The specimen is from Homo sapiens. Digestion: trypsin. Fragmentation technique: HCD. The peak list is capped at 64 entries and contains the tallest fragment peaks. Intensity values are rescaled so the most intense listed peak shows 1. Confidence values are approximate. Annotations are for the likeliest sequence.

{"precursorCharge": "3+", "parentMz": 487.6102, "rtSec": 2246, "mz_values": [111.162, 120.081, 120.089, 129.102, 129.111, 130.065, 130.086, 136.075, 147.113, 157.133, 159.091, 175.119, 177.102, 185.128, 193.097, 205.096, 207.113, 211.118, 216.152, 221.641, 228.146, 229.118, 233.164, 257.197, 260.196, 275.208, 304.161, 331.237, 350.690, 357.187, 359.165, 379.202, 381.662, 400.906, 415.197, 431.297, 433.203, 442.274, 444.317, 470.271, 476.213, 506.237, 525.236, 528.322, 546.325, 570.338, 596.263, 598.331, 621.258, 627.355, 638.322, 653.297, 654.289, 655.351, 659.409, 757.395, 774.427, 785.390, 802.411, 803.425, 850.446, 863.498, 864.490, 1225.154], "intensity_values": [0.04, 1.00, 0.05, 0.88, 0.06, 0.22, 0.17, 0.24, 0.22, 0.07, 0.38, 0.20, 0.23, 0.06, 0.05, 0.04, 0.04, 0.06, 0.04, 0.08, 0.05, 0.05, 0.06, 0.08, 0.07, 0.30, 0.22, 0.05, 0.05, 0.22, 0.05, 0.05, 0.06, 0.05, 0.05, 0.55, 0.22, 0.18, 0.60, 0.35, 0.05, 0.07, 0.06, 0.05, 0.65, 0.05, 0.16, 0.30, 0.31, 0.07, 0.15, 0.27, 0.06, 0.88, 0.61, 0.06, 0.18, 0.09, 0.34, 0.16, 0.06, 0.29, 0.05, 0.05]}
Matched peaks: [(120.081, "imm. F"), (129.102, "y1-H2O"), (130.086, "y1-NH3"), (147.113, "y1"), (177.102, "GF-CO internal"), (205.096, "GF internal"), (211.118, "b2-NH3"), (216.152, "y4++"), (228.146, "b2"), (229.118, "LD internal"), (257.197, "y2-H2O"), (275.208, "y2"), (357.187, "b3"), (431.297, "y4"), (442.274, "a4"), (470.271, "b4"), (546.325, "y5"), (570.338, "a5"), (598.331, "b5"), (627.355, "a6"), (638.322, "b6-NH3"), (655.351, "b6"), (659.409, "y6"), (774.427, "a7"), (785.390, "b7-NH3"), (802.411, "b7"), (863.498, "y8")]
Proposed sequence: ARELQGFLDGVKK
Confidence in the match: 0.99
Close rivals: none in contention
Chemical formula: C65H109N19O19
Theoretical neutral mass: 1459.8147 Da
Backbone bonds with an ion: 10 of 12
Protein's organism: Homo sapiens
Stretches of unproven order: A1-R2, G10-V11